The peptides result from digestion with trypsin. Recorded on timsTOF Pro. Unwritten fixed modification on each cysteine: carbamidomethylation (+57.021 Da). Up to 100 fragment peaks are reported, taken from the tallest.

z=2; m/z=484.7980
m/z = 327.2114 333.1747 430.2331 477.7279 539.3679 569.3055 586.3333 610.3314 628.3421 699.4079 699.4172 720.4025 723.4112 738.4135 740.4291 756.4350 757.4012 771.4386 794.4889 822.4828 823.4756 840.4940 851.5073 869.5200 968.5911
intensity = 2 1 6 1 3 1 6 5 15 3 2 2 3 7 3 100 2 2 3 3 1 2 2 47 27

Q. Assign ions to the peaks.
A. 333.1747 = y3; 430.2331 = y4; 586.3333 = y5; 699.4172 = y6; 756.4350 = y7; 869.5200 = y8; 539.3679 = b5; 822.4828 = b8; 569.3055 = y5-NH3; 851.5073 = y8-H2O; 794.4889 = a8; 968.5911 = p; 327.2114 = int. GIR

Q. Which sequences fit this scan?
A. VIGIRPGEK
Estimated probability: 0.99

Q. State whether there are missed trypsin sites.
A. None present.

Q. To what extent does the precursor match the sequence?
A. The deviation from the calculated m/z of 484.7980 is 0.0 ppm.

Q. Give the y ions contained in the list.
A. y3, y4, y5, y6, y7 and y8.